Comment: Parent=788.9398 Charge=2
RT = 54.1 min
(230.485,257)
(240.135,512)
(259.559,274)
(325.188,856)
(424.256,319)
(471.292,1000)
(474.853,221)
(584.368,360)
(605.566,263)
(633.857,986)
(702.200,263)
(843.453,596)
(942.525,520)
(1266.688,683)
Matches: {"AAPAPGK(+42.01)VGDVTPQVK": "good"}
Modifications: acetylation on K7
Elemental formula: C70H117N19O22
Theoretical neutral mass: 1575.8621 Da
Backbone bonds with an ion: 5 of 15
Species: Homo sapiens
Precursor neutral mass: 1575.865 Da
Fragment matches:
y4	471.29
y8	843.45
y9	942.53
y12	1266.69
y12 2+	633.86
b3	240.14
int PGK(+42.01)	325.19
int PGK(+42.01)V	424.26

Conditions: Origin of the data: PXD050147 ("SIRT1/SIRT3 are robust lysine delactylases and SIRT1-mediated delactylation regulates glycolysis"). The analysed material came from Homo sapiens. HepG2 cell lysates were digested in solution with trypsin. Peptides were enriched with pan anti-Kla or pan anti-Kac antibody beads in NETN buffer, eluted with 0.1% TFA, and analysed label-free on a Q Exactive HF. The sample: strain: HepG2; material: cells; health: hepatoblastoma; genotype: wild type; extract: lysine acetylation peptide enrichment (pan anti-Kac). Enzyme: trypsin. Instrument and fragmentation method: Q Exactive HF, HCD.